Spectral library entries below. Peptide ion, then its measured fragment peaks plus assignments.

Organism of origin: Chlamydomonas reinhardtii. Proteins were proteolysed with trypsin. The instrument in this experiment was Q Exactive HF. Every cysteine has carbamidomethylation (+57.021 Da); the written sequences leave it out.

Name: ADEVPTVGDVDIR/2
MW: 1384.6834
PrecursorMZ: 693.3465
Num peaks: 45
120.081 2
129.102 3
136.076 3
147.113 2
159.077 1 a2
171.112 1 internal-PT-CO
175.119 6 y1
181.096 1 internal-PT-H2O
187.071 5 b2
199.108 1 internal-PT
201.124 2 internal-TV
210.768 2
212.102 1
219.136 1
226.118 1
228.135 1
242.113 1
245.098 1
261.155 2
274.186 2
288.202 8 y2
297.158 2
299.172 2
303.519 2
313.153 2
316.114 8 b3
355.370 2
421.172 3
500.334 4
502.300 4 y4
507.763 3
521.745 4
564.277 9
589.295 5
674.344 24 y6
676.337 13
728.454 11
746.390 7
751.363 13 b8-H2O
773.417 8 y7
828.696 8
844.473 8
852.422 33
935.464 10
971.511 100 y9
Assignment confidence: firm

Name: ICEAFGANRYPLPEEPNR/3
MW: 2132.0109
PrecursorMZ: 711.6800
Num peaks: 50
120.081 2 immonium F
123.117 1
136.076 2 immonium Y
147.113 1
175.119 3 y1
185.164 2
197.128 3
199.107 1
204.133 1
210.023 2
211.145 1 internal-PL
216.123 22
228.098 2
228.133 1
240.135 2
244.165 4
245.126 1
257.197 2
272.172 2
283.139 2
285.119 3
296.197 2
298.201 10
312.471 2
317.216 2
361.116 3 internal-CEA
386.214 6 y3
424.216 3
434.249 3
441.207 3
453.198 1 internal-PEEP
489.231 4
499.302 22
501.239 3 b9-H2O^2
509.757 3
515.257 6 y4
546.342 9
588.321 14
685.367 6
713.423 100
741.348 19 y6
815.410 14
945.433 17
1159.626 15
1359.740 20
1512.747 21 y13
1659.820 20 y14
1730.862 30 y15
1859.899 72 y16
2019.951 28 y17
Assignment confidence: firm